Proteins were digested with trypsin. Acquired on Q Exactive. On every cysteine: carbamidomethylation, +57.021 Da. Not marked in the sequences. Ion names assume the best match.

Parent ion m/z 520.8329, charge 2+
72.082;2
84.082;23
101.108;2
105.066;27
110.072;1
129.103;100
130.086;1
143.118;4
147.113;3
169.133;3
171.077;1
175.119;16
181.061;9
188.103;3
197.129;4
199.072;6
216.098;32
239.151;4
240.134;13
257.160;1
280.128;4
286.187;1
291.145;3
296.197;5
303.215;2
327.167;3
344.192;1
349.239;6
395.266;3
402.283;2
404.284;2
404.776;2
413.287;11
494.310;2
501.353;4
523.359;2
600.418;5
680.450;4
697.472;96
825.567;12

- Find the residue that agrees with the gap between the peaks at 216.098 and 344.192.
  Difference 128.094, in line with lysine (K) (residue mass 128.095).

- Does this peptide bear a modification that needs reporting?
  No, there is none to report.

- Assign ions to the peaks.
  {"y1+ +R": 175.12, "y2+ +K": 303.22, "y3+ +V": 402.28, "y4+ +V": 501.35, "y5+ +V": 600.42, "y6+ +P": 697.47, "y6++": 349.24, "y7+ +K": 825.57, "y7++": 413.29, "b2+ +SQ": 216.10, "b3+ +K": 344.19, "y2-NH3+": 286.19, "y6-NH3+": 680.45, "y7-NH3++": 404.78, "b2-NH3+": 199.07, "b3-NH3+": 327.17, "a2+": 188.10, "internal PV-CO": 169.13, "internal PV": 197.13, "internal QK": 257.16, "internal PVV": 296.20, "internal PVVV": 395.27, "internal PVVVK": 523.36, "imm V": 72.08, "imm K-NH3": 84.08, "imm K": 101.11}

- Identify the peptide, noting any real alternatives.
  SQKPVVVKR
Reliability: 99%
Competing matches: n/a

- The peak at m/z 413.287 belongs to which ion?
  Identity of m/z 413.287: y7++ - the last 7 residues (KPVVVKR), charge 2+.

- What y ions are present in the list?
  y1, y2, y3, y4, y5, y6 and y7.

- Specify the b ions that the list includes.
  b2 and b3.

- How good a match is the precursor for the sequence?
  Calculated m/z: 520.8324; error: +1.0 ppm.